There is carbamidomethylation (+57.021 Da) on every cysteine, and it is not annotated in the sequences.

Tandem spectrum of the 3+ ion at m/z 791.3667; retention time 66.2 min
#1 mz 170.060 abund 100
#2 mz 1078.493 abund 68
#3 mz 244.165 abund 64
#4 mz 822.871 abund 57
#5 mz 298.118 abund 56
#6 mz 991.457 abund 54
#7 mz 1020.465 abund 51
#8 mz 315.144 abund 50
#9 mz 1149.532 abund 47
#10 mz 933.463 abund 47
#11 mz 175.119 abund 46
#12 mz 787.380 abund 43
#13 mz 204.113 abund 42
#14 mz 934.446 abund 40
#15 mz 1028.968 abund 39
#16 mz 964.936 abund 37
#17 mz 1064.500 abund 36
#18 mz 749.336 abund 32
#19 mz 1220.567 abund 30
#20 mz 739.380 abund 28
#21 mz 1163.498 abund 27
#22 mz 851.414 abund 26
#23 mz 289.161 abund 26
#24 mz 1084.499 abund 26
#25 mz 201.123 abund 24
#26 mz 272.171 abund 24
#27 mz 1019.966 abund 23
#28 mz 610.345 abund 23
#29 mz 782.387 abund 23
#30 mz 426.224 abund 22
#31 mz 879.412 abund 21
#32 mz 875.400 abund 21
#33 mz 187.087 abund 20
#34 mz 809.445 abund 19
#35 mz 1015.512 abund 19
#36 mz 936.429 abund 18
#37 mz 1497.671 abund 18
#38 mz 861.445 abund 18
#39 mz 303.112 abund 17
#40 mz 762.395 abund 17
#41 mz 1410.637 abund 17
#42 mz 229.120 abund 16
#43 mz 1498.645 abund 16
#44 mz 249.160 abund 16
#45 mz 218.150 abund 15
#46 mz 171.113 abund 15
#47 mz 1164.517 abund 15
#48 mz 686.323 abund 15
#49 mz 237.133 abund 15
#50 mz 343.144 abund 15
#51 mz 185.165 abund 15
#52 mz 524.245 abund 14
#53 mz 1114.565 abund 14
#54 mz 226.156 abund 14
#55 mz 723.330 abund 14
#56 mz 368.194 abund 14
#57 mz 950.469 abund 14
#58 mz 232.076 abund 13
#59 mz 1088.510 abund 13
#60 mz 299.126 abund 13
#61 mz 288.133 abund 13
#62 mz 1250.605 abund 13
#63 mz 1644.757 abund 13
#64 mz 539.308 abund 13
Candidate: unknown

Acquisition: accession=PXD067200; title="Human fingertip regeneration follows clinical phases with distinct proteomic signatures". Species sampled: Homo sapiens. Conditions of this sample: material: wound fluid; clinical group: fingertip amputation wound; treatment: silicone finger cap. Digested with trypsin. The peptides were measured on Q Exactive HF.